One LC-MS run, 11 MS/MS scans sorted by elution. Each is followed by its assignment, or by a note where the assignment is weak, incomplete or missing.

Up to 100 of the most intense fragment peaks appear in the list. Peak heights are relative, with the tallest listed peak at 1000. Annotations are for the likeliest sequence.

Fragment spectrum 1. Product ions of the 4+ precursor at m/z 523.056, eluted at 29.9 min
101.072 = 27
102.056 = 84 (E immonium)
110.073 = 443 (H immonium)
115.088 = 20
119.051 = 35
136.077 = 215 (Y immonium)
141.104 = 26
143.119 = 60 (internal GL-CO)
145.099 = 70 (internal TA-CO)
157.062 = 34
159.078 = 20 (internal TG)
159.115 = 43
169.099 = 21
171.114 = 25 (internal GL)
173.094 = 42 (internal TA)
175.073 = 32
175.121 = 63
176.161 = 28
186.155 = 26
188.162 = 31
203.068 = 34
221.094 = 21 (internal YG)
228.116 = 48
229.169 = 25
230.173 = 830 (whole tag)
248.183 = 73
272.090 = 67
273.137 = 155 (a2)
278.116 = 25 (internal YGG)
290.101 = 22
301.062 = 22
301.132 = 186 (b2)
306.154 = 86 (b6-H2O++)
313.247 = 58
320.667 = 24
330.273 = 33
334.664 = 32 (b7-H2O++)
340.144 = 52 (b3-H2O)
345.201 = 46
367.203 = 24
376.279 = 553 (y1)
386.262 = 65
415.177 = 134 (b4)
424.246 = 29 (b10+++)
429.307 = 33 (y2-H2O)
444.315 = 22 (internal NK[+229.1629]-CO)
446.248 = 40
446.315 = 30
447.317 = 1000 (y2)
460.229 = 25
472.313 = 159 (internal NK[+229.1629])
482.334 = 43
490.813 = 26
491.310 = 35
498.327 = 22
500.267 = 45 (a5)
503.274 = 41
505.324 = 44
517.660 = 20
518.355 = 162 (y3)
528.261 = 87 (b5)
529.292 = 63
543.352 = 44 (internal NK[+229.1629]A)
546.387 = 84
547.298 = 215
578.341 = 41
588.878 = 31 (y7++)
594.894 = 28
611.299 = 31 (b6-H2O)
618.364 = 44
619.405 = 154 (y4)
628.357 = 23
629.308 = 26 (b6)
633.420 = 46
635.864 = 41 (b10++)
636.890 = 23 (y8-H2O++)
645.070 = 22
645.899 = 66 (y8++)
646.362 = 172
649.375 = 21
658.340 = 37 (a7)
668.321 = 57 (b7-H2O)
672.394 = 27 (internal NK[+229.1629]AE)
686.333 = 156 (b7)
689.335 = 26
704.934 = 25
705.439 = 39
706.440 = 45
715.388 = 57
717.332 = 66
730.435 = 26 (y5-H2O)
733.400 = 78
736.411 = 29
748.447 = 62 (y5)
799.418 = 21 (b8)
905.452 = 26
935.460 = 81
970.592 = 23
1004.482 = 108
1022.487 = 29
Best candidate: HYGGLTGLNK[+229.1629]AETAAK[+229.1629]
Confidence: 99%
Runners-up: none close

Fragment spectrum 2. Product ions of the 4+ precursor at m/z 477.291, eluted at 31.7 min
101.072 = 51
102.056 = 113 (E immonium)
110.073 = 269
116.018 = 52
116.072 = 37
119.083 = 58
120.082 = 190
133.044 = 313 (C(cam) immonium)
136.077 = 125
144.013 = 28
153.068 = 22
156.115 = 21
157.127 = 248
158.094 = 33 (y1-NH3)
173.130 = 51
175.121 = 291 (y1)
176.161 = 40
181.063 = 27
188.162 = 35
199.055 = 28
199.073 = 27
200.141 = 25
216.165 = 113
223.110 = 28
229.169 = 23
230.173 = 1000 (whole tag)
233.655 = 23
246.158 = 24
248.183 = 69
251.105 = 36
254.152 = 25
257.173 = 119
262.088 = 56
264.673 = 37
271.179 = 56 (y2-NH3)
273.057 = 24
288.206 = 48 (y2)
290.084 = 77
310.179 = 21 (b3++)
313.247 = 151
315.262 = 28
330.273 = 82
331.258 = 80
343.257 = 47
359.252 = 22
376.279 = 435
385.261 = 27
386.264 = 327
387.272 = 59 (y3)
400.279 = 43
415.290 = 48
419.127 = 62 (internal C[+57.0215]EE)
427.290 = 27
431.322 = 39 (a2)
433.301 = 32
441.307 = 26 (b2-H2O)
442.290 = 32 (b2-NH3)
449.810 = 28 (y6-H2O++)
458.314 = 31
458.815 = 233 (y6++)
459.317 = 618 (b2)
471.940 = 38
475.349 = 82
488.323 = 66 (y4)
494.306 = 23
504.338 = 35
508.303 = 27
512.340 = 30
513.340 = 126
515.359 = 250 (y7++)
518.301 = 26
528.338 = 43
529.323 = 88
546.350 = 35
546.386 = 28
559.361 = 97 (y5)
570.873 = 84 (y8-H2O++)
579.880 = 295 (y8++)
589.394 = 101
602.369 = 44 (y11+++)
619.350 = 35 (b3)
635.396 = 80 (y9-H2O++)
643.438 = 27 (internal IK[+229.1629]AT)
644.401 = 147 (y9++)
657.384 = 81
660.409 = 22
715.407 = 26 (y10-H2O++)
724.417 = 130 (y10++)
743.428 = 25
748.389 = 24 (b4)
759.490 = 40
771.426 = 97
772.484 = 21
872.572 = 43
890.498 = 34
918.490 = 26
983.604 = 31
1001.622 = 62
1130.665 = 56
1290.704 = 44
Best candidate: TK[+229.1629]C[+57.0215]EEIK[+229.1629]ATVIR
Confidence: 99%
Runners-up: none close

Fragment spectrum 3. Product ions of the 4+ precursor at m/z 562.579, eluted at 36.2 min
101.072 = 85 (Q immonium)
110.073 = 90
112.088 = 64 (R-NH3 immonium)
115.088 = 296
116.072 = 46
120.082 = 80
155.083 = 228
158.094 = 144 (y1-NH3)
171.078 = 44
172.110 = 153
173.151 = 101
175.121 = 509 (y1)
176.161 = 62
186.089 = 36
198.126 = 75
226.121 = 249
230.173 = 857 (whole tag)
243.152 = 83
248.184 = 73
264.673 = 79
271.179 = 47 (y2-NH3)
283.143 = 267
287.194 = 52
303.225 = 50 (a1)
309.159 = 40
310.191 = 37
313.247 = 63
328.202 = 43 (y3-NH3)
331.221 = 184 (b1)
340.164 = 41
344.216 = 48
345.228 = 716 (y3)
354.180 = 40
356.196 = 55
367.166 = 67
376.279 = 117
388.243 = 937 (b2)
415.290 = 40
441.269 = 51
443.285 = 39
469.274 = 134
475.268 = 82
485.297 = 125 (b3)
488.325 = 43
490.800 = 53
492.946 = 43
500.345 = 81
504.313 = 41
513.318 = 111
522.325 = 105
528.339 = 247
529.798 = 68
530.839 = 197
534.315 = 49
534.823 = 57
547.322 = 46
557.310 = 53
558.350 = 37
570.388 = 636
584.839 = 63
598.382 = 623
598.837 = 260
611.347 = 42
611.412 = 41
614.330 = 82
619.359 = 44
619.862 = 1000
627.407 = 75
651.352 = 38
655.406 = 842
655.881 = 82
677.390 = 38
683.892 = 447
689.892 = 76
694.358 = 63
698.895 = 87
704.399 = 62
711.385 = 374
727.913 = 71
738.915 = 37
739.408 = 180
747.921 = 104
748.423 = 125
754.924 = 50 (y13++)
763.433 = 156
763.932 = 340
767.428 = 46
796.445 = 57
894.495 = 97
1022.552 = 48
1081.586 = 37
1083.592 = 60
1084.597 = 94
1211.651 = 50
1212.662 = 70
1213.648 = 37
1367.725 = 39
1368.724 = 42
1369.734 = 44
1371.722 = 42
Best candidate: [+229.1629]-TGPVGPQGPSGK[+229.1629]PGPEGLR selected as M+1
Confidence: 65%
Runners-up: none close

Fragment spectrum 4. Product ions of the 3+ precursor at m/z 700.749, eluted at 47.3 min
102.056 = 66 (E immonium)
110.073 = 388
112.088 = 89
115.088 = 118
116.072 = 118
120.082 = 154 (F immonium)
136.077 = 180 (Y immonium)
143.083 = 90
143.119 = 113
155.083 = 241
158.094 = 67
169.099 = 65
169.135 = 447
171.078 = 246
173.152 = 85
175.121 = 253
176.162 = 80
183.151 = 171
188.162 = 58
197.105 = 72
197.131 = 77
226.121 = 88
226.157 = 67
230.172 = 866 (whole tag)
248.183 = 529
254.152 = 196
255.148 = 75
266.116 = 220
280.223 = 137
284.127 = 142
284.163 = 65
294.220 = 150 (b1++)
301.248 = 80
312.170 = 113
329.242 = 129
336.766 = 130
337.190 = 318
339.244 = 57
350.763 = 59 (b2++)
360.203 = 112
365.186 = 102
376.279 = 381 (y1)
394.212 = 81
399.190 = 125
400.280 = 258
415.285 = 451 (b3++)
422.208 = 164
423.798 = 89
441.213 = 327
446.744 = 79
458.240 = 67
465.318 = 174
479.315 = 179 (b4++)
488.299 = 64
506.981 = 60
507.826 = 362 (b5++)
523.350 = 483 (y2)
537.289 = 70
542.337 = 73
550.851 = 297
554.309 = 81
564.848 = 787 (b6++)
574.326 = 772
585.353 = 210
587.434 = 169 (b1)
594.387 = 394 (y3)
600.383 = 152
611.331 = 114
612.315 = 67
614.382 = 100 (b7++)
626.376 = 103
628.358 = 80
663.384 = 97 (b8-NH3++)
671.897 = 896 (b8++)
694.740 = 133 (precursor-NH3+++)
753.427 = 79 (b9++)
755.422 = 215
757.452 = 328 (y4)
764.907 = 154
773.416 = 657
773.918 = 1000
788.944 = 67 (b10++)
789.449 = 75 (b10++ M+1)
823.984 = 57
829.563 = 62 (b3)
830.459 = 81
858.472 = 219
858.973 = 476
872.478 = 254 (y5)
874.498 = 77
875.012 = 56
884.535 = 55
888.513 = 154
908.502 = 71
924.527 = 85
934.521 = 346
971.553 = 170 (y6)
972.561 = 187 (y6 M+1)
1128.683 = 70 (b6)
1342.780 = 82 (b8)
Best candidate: [+229.1629]-K[+229.1629]IEQGNVDYAFK[+229.1629] selected as M+1
Confidence: 99%
Runners-up: none close

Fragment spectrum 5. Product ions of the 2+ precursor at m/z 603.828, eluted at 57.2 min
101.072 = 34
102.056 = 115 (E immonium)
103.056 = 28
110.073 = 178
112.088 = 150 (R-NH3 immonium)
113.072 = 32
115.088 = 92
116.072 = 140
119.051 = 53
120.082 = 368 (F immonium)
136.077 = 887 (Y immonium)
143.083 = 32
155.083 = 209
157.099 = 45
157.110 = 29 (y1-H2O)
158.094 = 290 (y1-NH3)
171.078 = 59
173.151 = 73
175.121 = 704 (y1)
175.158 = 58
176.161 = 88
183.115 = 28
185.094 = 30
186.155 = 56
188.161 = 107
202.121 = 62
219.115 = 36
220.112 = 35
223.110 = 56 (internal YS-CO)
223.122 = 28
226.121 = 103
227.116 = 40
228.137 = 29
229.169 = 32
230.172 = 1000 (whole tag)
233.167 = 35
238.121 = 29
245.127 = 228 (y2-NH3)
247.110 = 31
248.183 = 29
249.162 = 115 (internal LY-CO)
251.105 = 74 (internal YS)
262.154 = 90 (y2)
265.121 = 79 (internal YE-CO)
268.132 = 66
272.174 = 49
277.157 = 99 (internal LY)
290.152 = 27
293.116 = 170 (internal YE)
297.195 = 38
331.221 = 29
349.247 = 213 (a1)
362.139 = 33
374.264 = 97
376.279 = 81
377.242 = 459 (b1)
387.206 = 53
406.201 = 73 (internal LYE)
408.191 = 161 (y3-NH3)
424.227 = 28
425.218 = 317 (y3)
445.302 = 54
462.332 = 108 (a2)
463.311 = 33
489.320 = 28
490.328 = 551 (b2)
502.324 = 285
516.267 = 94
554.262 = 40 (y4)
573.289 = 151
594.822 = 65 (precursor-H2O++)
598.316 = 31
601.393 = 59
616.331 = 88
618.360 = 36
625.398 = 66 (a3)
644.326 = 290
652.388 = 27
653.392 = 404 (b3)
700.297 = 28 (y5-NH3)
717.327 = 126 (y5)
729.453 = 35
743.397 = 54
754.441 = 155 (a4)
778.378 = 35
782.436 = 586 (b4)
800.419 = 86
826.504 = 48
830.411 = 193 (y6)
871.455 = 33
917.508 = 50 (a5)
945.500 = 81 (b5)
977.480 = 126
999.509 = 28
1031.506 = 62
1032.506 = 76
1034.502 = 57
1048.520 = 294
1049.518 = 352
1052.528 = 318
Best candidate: [+229.1629]-FLYEYSR
Confidence: 98%
Runners-up: none close

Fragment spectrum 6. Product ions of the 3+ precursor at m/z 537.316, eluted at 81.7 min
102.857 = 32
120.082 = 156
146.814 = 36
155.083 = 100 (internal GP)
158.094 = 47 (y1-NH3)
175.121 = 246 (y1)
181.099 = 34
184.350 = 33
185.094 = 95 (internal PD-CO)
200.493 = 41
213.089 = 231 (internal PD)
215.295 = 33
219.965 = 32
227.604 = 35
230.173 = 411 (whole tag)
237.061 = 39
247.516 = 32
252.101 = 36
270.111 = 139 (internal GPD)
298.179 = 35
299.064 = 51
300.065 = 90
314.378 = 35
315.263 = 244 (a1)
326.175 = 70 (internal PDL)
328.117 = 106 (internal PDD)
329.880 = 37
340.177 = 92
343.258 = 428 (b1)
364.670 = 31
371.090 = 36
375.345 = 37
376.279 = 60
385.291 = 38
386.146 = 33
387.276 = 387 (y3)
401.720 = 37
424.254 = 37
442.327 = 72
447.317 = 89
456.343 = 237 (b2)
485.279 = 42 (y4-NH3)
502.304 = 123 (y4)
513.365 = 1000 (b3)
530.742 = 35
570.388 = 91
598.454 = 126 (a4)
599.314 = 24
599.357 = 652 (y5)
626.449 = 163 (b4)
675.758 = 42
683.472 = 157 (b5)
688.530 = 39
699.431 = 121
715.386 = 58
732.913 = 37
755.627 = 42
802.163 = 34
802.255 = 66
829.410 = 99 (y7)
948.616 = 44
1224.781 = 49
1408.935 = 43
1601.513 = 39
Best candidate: [+229.1629]-ILGIGPDDPDLVR selected as M+1
Confidence: 99%
Runners-up: none close

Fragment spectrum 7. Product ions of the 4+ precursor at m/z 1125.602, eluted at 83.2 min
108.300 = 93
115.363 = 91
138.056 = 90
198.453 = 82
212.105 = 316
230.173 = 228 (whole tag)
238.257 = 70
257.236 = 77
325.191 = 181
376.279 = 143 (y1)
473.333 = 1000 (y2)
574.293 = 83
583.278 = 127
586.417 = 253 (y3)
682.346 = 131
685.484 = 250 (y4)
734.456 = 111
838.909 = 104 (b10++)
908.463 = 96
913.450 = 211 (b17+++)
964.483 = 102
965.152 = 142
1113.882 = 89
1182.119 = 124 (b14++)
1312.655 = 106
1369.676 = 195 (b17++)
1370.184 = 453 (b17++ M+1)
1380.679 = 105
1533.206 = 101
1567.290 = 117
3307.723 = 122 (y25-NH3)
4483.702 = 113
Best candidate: [+229.1629]-SQK[+229.1629]EEDEQEDLTK[+229.1629]DMEDPTPVPN[+0.9840]IEEVVLPK[+229.1629]
Confidence: 35%
Runners-up: [+229.1629]-SQK[+229.1629]EEDEQEDLTK[+229.1629]DMEDPTPVPNIEEVVLPK[+229.1629] selected as M+1 (5%)

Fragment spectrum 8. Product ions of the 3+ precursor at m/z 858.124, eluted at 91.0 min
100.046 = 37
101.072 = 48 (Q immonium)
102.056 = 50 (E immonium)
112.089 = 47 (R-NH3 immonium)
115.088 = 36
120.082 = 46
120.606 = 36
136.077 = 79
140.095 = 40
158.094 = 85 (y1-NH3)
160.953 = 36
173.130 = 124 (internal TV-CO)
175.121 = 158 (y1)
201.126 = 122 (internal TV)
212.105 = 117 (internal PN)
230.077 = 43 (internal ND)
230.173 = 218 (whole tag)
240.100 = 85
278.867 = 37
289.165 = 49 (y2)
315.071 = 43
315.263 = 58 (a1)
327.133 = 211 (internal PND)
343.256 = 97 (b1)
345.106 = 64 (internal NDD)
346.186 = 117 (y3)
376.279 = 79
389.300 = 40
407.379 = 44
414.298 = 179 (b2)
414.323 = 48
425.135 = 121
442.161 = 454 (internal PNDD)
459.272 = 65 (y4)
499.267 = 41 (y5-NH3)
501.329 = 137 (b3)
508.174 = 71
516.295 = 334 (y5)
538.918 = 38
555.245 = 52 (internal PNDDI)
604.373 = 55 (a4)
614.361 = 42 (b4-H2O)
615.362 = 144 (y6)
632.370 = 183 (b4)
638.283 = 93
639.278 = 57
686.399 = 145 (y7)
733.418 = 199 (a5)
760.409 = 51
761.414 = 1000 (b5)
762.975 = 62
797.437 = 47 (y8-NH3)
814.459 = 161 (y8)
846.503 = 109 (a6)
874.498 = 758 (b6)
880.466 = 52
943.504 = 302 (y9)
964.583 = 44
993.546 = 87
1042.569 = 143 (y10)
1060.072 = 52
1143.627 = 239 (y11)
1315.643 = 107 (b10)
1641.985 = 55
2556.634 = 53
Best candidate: [+229.1629]-IASMEIPNDDITVEQAVGLGNR selected as M+1
Confidence: 99%
Runners-up: none close

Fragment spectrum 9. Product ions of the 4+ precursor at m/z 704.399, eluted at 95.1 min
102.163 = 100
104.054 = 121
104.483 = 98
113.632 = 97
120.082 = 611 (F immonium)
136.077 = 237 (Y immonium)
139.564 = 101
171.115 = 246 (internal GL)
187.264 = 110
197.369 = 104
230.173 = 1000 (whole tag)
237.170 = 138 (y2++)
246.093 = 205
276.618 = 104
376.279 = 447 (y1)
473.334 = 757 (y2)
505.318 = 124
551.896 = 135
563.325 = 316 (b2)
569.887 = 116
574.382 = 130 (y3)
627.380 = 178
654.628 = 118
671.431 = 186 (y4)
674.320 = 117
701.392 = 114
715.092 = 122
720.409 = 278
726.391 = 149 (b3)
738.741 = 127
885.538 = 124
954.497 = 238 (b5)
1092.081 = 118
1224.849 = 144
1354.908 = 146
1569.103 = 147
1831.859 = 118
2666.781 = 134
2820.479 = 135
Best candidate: [+229.1629]-WFYIDFGGLK[+229.1629]PSGSEPTPK[+229.1629] selected as M+1
Confidence: 90%
Runners-up: none close

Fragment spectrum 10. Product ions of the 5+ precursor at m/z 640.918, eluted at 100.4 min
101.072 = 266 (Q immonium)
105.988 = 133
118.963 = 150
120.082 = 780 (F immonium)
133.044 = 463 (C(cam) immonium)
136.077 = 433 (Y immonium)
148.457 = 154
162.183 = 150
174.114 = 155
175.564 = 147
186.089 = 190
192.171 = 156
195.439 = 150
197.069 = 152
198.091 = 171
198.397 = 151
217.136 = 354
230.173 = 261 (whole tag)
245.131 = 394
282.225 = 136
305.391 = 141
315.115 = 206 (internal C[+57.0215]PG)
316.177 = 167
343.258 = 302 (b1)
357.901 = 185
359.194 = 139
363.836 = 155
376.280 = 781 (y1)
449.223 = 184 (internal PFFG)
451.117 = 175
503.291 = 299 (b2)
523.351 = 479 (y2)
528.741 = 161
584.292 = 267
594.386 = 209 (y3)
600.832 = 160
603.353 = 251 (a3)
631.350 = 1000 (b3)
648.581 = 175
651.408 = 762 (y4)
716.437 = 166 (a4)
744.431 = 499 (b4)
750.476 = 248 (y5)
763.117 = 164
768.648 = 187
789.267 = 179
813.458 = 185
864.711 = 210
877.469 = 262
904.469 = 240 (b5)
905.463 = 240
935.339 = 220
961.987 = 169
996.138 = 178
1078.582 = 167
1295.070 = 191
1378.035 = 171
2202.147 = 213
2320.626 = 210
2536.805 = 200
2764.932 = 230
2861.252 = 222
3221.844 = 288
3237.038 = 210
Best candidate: [+229.1629]-LC[+57.0215]QLC[+57.0215]PGC[+57.0215]GC[+57.0215]SSTQPFFGYVGAFK[+229.1629] selected as M+1
Confidence: 90%
Runners-up: none close

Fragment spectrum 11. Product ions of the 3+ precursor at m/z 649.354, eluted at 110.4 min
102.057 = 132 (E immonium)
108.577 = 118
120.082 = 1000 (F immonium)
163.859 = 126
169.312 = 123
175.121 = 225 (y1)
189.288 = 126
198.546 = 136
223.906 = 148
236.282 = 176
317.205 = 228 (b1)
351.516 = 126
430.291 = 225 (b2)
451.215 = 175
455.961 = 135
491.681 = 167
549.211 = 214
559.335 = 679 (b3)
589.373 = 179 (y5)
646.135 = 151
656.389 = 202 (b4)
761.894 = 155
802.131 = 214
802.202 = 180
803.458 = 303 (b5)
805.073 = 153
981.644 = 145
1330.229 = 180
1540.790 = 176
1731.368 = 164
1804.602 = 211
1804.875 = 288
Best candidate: [+229.1629]-SLEPFFENYLSTLR selected as M+1
Confidence: 99%
Runners-up: none close

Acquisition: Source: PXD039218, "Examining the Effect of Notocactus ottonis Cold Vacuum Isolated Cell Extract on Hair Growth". Peptides were produced with trypsin as the protease. The mass spectrometer used was Q Exactive, with HCD as the fragmentation method.